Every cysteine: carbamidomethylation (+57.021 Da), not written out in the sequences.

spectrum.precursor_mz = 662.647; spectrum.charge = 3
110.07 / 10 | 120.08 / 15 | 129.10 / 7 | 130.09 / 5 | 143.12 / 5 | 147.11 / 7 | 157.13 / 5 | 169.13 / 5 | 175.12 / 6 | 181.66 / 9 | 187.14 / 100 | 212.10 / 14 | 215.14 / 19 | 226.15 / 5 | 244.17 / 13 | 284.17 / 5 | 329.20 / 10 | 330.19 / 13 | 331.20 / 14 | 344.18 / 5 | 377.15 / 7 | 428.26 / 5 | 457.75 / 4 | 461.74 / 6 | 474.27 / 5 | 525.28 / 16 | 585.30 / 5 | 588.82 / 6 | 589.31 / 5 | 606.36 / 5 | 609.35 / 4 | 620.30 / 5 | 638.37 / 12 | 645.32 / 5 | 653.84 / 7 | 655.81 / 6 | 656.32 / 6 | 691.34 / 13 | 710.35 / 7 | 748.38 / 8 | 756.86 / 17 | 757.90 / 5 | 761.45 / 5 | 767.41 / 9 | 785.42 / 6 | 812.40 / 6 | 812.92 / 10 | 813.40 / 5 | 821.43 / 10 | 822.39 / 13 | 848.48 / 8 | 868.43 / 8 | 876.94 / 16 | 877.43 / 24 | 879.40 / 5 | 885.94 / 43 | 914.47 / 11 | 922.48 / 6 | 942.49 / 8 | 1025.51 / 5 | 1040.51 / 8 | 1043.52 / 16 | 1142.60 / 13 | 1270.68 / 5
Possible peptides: {"ASALMMAAGMEHEVEVPGR": "high"}
Mods: none; Calculated mass: 1984.9169 Da; Bond coverage: 10 of 18; Observed mass: 1984.919 Da; Order not shown by the fragments: A1-L4, G9-E11, E13-E15, P17-G18
Assigned peaks: y1 = 175.12 | y3 = 329.20 | y4 = 428.26 | y7 = 785.42 | y8 = 922.48 | y8^2 = 461.74 | y11^2 = 620.30 | y12^2 = 655.81 | y13^2 = 691.34 | y14^2 = 756.86 | y15^2 = 822.39 | y6-18 = 638.37 | y7-18 = 767.41 | b3-18 = 212.10 | imm H = 110.07 | y12^2 isotope = 656.32
Likely interfering peptide: FGGDVSHLNLHK [z=2] - y1 = 147.11 | y2 = 284.17 | b4 = 377.15 | y6 = 761.45 | b8 = 813.40 | y7 = 848.48

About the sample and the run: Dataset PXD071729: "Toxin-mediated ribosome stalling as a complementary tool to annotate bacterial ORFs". The sample analysed here came from Mycobacterium tuberculosis H37Rv. The digesting enzyme was trypsin. These spectra were measured on Orbitrap Eclipse.